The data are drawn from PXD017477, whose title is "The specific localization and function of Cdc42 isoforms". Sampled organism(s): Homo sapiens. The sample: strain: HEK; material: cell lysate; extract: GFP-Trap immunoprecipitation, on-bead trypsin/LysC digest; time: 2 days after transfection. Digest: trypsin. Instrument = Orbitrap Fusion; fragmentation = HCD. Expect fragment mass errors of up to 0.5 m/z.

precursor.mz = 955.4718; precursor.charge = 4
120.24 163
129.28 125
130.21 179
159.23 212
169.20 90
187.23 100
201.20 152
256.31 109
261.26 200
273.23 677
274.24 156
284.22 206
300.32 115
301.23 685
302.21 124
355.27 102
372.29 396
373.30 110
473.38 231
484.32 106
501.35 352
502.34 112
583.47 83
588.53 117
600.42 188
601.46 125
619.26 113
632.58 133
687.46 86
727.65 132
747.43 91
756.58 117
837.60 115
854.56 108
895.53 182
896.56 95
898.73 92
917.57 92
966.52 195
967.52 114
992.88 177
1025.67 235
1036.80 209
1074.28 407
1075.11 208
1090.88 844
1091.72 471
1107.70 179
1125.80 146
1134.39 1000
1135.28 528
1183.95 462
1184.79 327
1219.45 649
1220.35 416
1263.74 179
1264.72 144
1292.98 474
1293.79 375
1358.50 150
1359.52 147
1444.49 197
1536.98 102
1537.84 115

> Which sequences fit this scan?
NWAEVFGEGNMFAVSPVSTFQKEPHGWVVDLVNK
Match confidence: 0.99

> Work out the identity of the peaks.
1134.39 [y20^2+], 1090.88 [y19^2+], 301.23 [b2], 273.23 [a2], 1219.45 [y22^2+], 1292.98 [y23^2+], 1183.95 [y21^2+], 1074.28 [y29^3+], 372.29 [b3], 501.35 [b4], 473.38 [y4], 159.23 [Imm-W], 284.22 [b2-NH3], 261.26 [y2], 600.42 [b5], 1263.74 [y11], 130.21 [y1-NH3], 992.88 [y17^2+], 120.24 [Imm-F], 1358.50 [y24^2+], 1264.72 [y11 isotope], 632.58 [y11^2+], 727.65 [y19^3+ or b13^2+], 129.28 [y1-H2O], 756.58 [y20^3+], 588.53 [y5], 502.34 [b4 isotope], 373.30 [b3 isotope], 484.32 [b4-NH3], 1536.98 [y28^2+], 355.27 [b3-NH3], 898.73 [y15^2+], 747.43 [b6], 687.46 [y6]

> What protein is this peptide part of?
Ubiquitin carboxyl-terminal hydrolase 24 (USP24, Q9UPU5), residues 254 to 287.